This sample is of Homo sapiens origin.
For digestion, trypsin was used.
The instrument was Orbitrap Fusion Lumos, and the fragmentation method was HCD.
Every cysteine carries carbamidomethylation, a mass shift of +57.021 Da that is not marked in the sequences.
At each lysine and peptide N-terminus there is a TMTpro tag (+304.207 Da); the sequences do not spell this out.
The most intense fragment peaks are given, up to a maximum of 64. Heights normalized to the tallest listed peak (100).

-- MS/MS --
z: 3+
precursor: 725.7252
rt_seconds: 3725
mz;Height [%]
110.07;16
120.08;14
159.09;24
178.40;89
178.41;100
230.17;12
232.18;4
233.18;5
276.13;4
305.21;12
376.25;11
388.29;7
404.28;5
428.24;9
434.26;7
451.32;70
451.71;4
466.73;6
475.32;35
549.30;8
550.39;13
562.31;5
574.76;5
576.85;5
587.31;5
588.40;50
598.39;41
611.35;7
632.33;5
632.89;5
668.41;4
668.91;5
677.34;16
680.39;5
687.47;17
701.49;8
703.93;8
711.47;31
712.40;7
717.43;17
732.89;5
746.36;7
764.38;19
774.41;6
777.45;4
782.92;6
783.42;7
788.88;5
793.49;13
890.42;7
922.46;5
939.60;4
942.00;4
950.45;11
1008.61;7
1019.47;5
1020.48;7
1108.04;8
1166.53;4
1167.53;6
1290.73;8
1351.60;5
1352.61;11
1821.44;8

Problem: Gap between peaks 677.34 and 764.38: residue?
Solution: For a gap of 87.04, the match is serine (S), with residue mass 87.03.

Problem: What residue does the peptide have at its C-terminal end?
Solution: Lysine, i.e. K.

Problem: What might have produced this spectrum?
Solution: EQDSWSEAGGILFK [secure]

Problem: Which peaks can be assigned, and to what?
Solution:
| m/z | ion |
|---|---|
| 451.32 | y1 +K |
| 598.39 | y2 +F |
| 711.47 | y3 +L |
| 434.26 | b1 +E |
| 562.31 | b2 +Q |
| 677.34 | b3 +D |
| 764.38 | b4 +S |
| 950.45 | b5 +W |
| 1166.53 | b7 +SE |
| 1351.60 | b10 +AGG |
| 746.36 | b4-H2O |
| 1019.47 | b6-H2O |
| 922.46 | a5 |
| 120.08 | imm F |
| 159.09 | imm W |
| 305.21 | intact tag |
| 1167.53 | b7 isotope |

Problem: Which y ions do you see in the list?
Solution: y1, y2 and y3.